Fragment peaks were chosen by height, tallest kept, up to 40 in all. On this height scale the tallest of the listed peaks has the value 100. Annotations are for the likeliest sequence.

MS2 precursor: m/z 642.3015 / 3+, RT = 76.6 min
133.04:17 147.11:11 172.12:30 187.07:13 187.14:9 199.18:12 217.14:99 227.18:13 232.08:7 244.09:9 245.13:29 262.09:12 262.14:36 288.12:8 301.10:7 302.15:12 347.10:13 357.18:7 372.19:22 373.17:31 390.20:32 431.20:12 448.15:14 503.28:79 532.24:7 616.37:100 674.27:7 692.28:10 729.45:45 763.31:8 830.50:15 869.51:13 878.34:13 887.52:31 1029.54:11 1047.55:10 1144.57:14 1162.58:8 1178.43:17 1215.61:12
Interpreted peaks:
| m/z | ion |
|---|---|
| 133.04 | immonium C(cam) |
| 147.11 | y1 |
| 187.07 | int. GE |
| 199.18 | int. IL-CO |
| 217.14 | a2 |
| 227.18 | int. IL |
| 232.08 | int. C[Carbamidomethyl]A |
| 244.09 | int. QD |
| 245.13 | b2 |
| 262.09 | int. TC[Carbamidomethyl] |
| 262.14 | y2 |
| 288.12 | int. GET |
| 302.15 | b3 |
| 347.10 | int. C[Carbamidomethyl]AD |
| 357.18 | int. LQD |
| 372.19 | y3-H2O |
| 373.17 | y3-NH3 |
| 390.20 | y3 |
| 431.20 | b4 |
| 448.15 | int. GETC[Carbamidomethyl] |
| 503.28 | y4 |
| 532.24 | b5 |
| 616.37 | y5 |
| 674.27 | b6-H2O |
| 692.28 | b6 |
| 729.45 | y6 |
| 763.31 | b7 |
| 830.50 | y7 |
| 869.51 | y8-H2O |
| 878.34 | b8 |
| 887.52 | y8 |
| 1029.54 | y9-H2O |
| 1047.55 | y9 |
| 1144.57 | y10-H2O |
| 1162.58 | y10 |
| 1178.43 | b11-H2O |
| 1215.61 | y11-H2O |
Best candidate: MLGETC[Carbamidomethyl]ADC[Carbamidomethyl]GTILLQDK
Match confidence: 99%
Monoisotopic mass: 1923.8740 Da
Error: +4.5 ppm
Cleavages seen: 15 of 16
From protein: Protein ZNRD2 (ZNRD2, O60232)
Residues: 48-64

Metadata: Derived from Homo sapiens. Experimental condition: treatment: no cross-linker; extract: anti-CCT antibody immunoprecipitation. The proteins were cleaved with trypsin. Instrument and fragmentation method: Q Exactive HF, HCD.